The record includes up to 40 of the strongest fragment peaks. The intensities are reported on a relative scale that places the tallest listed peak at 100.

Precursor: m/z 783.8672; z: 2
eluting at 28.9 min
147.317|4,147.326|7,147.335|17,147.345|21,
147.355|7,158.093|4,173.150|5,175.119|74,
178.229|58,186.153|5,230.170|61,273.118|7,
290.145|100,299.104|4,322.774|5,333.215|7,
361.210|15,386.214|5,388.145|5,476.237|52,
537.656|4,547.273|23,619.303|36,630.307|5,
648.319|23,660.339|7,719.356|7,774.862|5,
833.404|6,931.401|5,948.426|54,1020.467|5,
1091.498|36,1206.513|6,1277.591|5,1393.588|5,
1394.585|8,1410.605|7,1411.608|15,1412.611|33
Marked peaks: 175.119 [y1] | 290.145 [y2] | 619.303 [y5] | 1020.467 [y9] | 1091.498 [y10] | 1206.513 [y11] | 361.210 [b1] | 476.237 [b2] | 547.273 [b3] | 648.319 [b4] | 719.356 [b5] | 833.404 [b6] | 948.426 [b7] | 1277.591 [b10] | 158.093 [y1-NH3] | 273.118 [y2-NH3] | 388.145 [y3-NH3] | 630.307 [b4-H2O] | 931.401 [b7-NH3] | 333.215 [a1] | 774.862 [precursor-H2O++] | 230.170 [intact tag]
Rank 1: [TMT6plex]-MDATANDITN[Deamidated]DR (firm, 99%)
PTMs: a TMT 6/10/11-plex tag on the N-terminus and deamidation on N10 | Formula: C59[13C]4H104N17[15N]O26S | Precursor error: +0.3 ppm | Cleavages seen: 9 of 11 | Protein's organism: Rattus norvegicus | Observed mass: 1565.720 Da | Order not shown by the fragments: I8-N10

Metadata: Taxon: Rattus norvegicus. Proteins were subjected to digestion with trypsin. Data were collected with HCD fragmentation on Q Exactive.